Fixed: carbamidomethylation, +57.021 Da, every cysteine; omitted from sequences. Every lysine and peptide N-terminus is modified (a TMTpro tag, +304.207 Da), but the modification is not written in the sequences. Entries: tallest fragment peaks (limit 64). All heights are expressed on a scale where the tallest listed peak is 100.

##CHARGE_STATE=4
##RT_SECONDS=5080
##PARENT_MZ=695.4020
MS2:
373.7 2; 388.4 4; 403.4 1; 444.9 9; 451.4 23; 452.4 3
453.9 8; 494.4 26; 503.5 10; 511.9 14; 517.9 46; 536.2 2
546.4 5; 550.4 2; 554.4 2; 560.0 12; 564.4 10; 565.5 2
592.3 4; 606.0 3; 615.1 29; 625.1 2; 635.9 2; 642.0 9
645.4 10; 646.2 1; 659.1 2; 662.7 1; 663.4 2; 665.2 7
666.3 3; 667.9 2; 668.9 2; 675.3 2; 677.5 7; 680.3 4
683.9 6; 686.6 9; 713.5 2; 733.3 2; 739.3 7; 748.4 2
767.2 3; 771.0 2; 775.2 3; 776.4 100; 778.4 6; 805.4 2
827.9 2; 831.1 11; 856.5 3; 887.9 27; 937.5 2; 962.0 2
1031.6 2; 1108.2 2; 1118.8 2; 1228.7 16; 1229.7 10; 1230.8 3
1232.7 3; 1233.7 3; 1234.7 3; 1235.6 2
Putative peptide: EDQQTVLKPQFYEIK
Confidence in the match: high
Close rivals: none
Bond coverage: 9 of 14
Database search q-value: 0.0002
Protein: Nucleolar protein 10 (NOL10, Q9BSC4)
Neutral mass: 2777.579 Da
Ion assignments: 776.4 = b8++, 517.9 = b8+++, 615.1 = y7++, 887.9 = y9++, 451.4 = y1+, 1228.7 = y7+, 560.0 = b7++, 831.1 = y8++, 564.4 = y2+, 1229.7 = y7+ isotope, 503.5 = b6++, 453.9 = b5++, 677.5 = b3+, 546.4 = y2-H2O+, 767.2 = b8-H2O++, 856.5 = y4+, 606.0 = y7-H2O++, 452.4 = y1+ isotope, 565.5 = y2+ isotope, 937.5 = y10++, 805.4 = b4+

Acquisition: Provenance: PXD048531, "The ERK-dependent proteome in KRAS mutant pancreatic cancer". The sample originates from Homo sapiens. The study maps ERK-dependent protein and phosphosite changes in KRAS mutant pancreatic cancer cell lines treated with the selective ERK1/2 inhibitor SCH772984 or DMSO for 1 and 24 h. Each cell line forms one TMTpro 16-plex set (quadruplicates per condition and time), fractionated by high-pH reversed phase and analysed for global proteome and Fe-NTA/TiO2-enriched phosphoproteome. Urea lysis, reduction/alkylation, LysC/trypsin digestion, TMTpro 16-plex labelling, high-pH RP fractionation (24 proteome fractions; Fe-NTA then TiO2 phosphoenrichment), nanoLC C18 120 min on Orbitrap Fusion Lumos, SPS-MS3 for proteome, HCD MS2 for phosphoproteome. The enzyme used for digestion was trypsin. Setup: Orbitrap Fusion Lumos, CID. The fragment scans are low resolution (about ±0.5 m/z).